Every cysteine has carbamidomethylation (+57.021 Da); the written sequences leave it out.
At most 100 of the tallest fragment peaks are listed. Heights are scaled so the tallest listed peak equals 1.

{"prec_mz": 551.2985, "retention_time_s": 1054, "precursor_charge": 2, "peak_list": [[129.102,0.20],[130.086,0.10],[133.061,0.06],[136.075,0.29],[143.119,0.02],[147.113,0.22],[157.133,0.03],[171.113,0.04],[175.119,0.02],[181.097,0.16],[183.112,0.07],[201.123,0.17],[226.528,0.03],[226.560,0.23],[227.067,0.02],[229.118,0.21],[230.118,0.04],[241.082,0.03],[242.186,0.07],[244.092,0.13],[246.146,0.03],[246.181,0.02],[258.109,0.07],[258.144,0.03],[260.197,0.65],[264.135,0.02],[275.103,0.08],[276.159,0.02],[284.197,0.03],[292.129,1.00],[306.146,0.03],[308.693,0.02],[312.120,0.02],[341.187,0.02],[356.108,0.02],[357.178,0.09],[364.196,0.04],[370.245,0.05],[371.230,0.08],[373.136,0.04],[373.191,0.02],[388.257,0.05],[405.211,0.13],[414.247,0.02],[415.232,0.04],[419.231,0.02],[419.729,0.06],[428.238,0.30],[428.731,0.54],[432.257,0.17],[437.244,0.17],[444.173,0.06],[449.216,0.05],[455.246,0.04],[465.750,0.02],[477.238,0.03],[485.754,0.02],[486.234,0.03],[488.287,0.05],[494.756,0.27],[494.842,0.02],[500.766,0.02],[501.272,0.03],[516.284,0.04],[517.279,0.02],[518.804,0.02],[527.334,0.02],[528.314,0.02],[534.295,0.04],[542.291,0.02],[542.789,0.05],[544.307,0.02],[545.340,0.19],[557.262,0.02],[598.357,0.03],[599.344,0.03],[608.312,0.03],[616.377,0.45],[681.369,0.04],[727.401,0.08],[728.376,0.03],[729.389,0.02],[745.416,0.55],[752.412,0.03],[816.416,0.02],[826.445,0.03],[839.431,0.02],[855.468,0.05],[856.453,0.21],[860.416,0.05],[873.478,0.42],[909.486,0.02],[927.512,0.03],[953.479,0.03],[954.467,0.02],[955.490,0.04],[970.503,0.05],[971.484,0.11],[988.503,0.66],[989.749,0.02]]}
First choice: IDQEAIREK, high, 99%
Formula: C46H80N14O17
Monoisotopic mass: 1100.5826 Da
Matched intensity: 59%
From protein: Cobalamin binding protein (Ferpe_1994, H9UEU9)
Residues: 366-374
Species: Fervidobacterium pennivorans
Precursor neutral mass: 1100.582 Da
Ions assigned: 129.102 is y1-H2O, 130.086 is y1-NH3, 147.113 is y1, 201.123 is a2, 229.118 is b2, 230.118 is b2 13C, 244.092 is DQ internal, 258.109 is QE internal, 258.144 is y2-H2O, 276.159 is y2, 308.693 is y5++, 357.178 is b3, 373.136 is DQE internal, 405.211 is b7-NH3++, 414.247 is y3-H2O, 415.232 is y3-NH3, 428.238 is y7-H2O++, 428.731 is y7-NH3++, 432.257 is y3, 437.244 is y7++, 444.173 is DQEA internal, 485.754 is y8-H2O++, 494.756 is y8++, 527.334 is y4-H2O, 528.314 is y4-NH3, 542.291 is prec-H2O++, 542.789 is prec-NH3++, 545.340 is y4, 557.262 is b5, 598.357 is y5-H2O, 599.344 is y5-NH3, 616.377 is y5, 727.401 is y6-H2O, 745.416 is y6, 826.445 is b7, 855.468 is y7-H2O, 856.453 is y7-NH3, 873.478 is y7, 955.490 is b8, 970.503 is y8-H2O, 971.484 is y8-NH3, 988.503 is y8

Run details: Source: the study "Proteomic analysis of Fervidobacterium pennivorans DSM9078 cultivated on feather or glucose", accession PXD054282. Source species: Fervidobacterium pennivorans DSM 9078. Sample conditions: strain: DSM 9078; genome: CP003260. The sample was digested using trypsin. Instrument | Orbitrap Exploris 480.